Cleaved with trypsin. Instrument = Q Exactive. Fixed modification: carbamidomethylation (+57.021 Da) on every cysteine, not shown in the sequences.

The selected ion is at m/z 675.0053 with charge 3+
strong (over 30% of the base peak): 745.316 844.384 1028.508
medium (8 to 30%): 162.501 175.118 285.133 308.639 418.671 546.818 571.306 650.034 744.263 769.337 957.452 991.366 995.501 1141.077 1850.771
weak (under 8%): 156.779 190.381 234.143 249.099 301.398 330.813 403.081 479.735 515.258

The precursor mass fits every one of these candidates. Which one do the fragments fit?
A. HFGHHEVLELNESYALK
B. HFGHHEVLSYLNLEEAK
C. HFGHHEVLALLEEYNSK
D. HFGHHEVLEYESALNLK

C, sequence HFGHHEVLALLEEYNSK. Matched b and y ion counts: 5 for A, 5 for B, 10 for C and 5 for D.

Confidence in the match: 99%
Ions assigned: y2 at 234.143; b2 at 285.133; b5^2+ at 308.639; b10^2+ at 571.306; b6 at 745.316; y6 at 769.337; b7 at 844.384; b8 at 957.452; y8 at 995.501; b9 at 1028.508